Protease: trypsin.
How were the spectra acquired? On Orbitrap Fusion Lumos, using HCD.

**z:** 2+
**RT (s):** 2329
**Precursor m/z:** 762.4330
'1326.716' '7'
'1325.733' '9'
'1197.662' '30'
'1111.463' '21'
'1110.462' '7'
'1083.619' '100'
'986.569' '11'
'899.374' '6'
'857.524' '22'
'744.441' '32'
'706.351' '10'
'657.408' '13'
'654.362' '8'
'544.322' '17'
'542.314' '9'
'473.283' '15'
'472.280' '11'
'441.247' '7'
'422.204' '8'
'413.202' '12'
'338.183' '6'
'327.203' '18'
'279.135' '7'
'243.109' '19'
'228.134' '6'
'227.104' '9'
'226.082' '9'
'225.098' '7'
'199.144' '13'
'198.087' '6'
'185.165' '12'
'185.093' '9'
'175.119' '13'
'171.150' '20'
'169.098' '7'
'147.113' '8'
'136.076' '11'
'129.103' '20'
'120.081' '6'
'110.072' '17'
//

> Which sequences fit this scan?
VVQNPELSLAGGAIR
Match probability: 99%

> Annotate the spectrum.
[(171.150, "a2"), (175.119, "y1"), (199.144, "b2"), (227.104, "int(PE)"), (228.134, "int(VQ)"), (243.109, "int(QN)"), (327.203, "b3"), (441.247, "b4"), (473.283, "y5"), (542.314, "y11^2"), (544.322, "y6"), (654.362, "y13-H2O^2"), (657.408, "y7"), (744.441, "y8"), (857.524, "y9"), (986.569, "y10"), (1083.619, "y11"), (1197.662, "y12"), (1325.733, "y13")]

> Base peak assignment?
m/z 1083.619 represents y11, namely the last 11 residues (PELSLAGGAIR), charge 1+.

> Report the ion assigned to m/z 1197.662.
The peak at m/z 1197.662 belongs to y12, i.e. the last 12 residues (NPELSLAGGAIR), charge 1+.

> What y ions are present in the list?
y1, y5, y6, y7, y8, y9, y10, y11, y12 and y13.